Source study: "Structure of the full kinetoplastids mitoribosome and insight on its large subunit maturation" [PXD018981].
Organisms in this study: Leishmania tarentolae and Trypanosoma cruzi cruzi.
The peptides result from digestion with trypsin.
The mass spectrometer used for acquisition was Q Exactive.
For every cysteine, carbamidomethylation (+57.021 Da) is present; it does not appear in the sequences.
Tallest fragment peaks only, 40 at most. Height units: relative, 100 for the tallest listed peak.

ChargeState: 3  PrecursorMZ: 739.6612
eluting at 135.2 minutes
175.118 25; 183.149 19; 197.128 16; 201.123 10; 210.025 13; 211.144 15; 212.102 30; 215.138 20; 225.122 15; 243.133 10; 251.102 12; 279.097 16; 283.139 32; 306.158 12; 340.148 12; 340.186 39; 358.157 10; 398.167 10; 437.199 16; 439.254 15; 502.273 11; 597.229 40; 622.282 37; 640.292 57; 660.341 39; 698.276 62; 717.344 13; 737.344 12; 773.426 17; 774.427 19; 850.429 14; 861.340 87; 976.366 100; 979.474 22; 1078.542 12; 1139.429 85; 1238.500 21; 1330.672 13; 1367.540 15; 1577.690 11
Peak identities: y1 (175.118), y2 (306.158), y3 (437.199), y4 (597.229), y5 (698.276), y6 (861.340), y7 (976.366), y8 (1139.429), y9 (1238.500), y10 (1367.540), b2 (243.133), b3 (358.157), b6 (640.292), b7 (737.344), b8 (850.429), b9 (979.474), b10 (1078.542), b2-H2O (225.122), b3-H2O (340.148), b6-H2O (622.282), a2 (215.138), internal PL-CO (183.149), internal PL (211.144), internal PN (212.102), internal YD-CO (251.102), internal YD (279.097), internal PNA (283.139), internal PLE (340.186), internal DPNA (398.167), internal PLEV (439.254), internal PLEVYD (717.344)
Putative IDs:
#1 ELDPNAPLEVYDYTCMMR (prob. 99%)
Molecular formula: C95H145N23O32S3
Theoretical neutral mass: 2215.9588 Da
Matched intensity: 85%
Backbone bonds with an ion: 14 of 17
Residues the ladder does not order: E1-L2, P4-A6